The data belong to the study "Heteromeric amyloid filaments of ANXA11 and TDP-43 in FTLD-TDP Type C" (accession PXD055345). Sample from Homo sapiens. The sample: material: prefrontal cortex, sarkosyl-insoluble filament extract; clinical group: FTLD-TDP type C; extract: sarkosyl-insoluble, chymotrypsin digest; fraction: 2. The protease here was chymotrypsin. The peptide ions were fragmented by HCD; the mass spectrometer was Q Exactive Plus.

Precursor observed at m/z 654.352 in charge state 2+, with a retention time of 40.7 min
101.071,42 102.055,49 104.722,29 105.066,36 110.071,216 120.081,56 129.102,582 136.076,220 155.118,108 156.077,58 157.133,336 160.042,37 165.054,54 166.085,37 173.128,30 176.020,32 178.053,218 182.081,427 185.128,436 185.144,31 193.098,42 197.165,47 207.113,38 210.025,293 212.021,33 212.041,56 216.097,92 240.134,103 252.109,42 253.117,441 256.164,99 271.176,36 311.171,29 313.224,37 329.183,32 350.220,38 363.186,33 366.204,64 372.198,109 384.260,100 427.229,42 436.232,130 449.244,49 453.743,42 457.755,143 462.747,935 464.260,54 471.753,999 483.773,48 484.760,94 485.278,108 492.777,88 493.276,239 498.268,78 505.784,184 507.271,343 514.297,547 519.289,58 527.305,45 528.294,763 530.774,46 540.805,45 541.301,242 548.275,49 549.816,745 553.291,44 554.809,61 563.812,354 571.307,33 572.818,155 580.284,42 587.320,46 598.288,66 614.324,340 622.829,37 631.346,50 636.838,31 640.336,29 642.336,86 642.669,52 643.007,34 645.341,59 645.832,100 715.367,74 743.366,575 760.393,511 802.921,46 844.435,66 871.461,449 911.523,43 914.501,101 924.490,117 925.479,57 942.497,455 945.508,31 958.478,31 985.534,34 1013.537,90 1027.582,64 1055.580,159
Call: SQRLEEKALAY
Est. probability: 0.99
Other candidates: none found
Chemical formula: C57H94N16O19
Calculated monoisotopic mass: 1306.6881 Da
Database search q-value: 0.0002
Protein match: Myosin-10 (MYH10, P35580)
Measured neutral mass: 1306.689 Da
Residues the ladder does not order: S1-Q2
Assignments: 471.753 (b8++); 462.747 (b8-H2O++); 528.294 (b9++); 743.366 (b6); 942.497 (b8); 871.461 (b7); 253.117 (y2); 185.128 (internal AL); 182.081 (y1); 563.812 (b10++); 614.324 (b5); 157.133 (internal AL-CO); 136.076 (Y immonium); 1055.580 (b9); 436.232 (b7++); 924.490 (b8-H2O); 372.198 (b3); 485.278 (b4); 914.501 (a8); 645.832 (parent-NH3++); 384.260 (internal KALA); 256.164 (internal ALA); 216.097 (b2); 715.367 (a6); 1027.582 (a9); 366.204 (y3); 554.809 (b10-H2O++); 645.341 (parent-H2O++); 519.289 (b9-H2O++); 925.479 (b8-NH3); 102.055 (E immonium); 101.071 (Q immonium); 427.229 (b7-H2O++); 313.224 (internal KAL); 329.183 (internal EKA); 311.171 (internal EKA-H2O)